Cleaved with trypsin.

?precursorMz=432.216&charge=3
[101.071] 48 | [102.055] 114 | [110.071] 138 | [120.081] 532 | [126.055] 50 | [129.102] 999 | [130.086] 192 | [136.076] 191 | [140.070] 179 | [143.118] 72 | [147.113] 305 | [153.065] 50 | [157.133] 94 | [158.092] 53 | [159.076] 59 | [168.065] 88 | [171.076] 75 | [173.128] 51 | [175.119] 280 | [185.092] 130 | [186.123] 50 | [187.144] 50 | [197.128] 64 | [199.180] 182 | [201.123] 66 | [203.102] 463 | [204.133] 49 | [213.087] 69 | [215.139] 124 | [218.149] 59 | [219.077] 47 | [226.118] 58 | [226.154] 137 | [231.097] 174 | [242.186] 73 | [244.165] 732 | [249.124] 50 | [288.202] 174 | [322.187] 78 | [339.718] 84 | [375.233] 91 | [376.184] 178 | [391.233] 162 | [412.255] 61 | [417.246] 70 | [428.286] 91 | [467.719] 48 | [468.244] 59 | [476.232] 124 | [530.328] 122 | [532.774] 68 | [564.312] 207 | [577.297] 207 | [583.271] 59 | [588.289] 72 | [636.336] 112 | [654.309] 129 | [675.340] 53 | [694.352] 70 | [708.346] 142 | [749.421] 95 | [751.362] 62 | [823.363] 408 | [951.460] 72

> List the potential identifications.
TELKDMGEFPK
ID confidence: 99%

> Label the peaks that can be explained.
y1	147.113
y2	244.165
y3	391.233
y5	577.297
y7	823.363
y8	951.460
y8^2+	476.232
y9^2+	532.774
b2	231.097
y1-H2O	129.102
y1-NH3	130.086
y2-H2O	226.154
y8-NH3^2+	467.719
y10-H2O^2+	588.289
b2-H2O	213.087
a2	203.102
int. LK	242.186
imm(E)	102.055
imm(F)	120.081

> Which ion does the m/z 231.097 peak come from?
m/z 231.097 corresponds to b2, i.e. the first 2 residues (TE), charge 1+.

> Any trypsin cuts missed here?
1 found, after K4.

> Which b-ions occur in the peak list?
b2.